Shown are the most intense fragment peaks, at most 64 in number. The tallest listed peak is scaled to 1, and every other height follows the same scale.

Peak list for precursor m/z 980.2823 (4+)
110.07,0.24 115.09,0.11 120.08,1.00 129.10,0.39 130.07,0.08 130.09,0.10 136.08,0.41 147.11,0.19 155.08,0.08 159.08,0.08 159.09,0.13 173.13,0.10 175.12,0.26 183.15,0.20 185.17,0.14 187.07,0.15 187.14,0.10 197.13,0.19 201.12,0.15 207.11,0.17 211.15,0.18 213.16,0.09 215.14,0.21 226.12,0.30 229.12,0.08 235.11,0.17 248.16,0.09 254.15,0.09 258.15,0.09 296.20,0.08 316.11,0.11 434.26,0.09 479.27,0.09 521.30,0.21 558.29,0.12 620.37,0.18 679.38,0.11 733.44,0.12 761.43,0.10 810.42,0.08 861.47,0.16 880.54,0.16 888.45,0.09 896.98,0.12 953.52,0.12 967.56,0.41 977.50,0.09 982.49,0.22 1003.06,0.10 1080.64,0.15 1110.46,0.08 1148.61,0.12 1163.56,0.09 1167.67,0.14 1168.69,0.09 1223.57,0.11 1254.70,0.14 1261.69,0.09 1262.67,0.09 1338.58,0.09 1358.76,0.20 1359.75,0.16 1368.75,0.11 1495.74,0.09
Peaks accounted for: 147.11 [y1]; 861.47 [y8]; 1358.76 [y13]; 896.98 [y17++]; 953.52 [y18++]; 1003.06 [y19++]; 215.14 [b2]; 1148.61 [b10]; 1261.69 [b11]; 129.10 [y1-H2O]; 130.09 [y1-NH3]; 197.13 [b2-H2O]; 296.20 [b3-H2O]; 810.42 [b15-H2O++]; 187.14 [a2]; 110.07 [H immonium]; 120.08 [F immonium]; 136.08 [Y immonium]
Suggested sequence: ITVYTTRPDTIFGATYLVLAPEHPILSSVLSEAQSK
Confidence: probable, 90%
Mods: none
Elemental formula: C179H285N43O55
Monoisotopic mass: 3917.0826 Da
Explained intensity: 39%
Cleavages seen: 9 of 35
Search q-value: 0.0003
Probably co-isolated: FSGSDEEKTEIDSFNSSLFSLVSSVTK, 3+, precursor 980.81. Ions: 235.11 [b2]; 248.16 [y2]; 434.26 [y4]; 521.30 [y5]; 620.37 [y6]; 967.56 [y9]; 1080.64 [y10]; 1110.46 [b10]; 1167.67 [y11]; 1254.70 [y12]; 1338.58 [b12]; 1368.75 [y13]

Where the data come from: Enzymatic digestion was performed using trypsin. MS/MS fragmentation: HCD.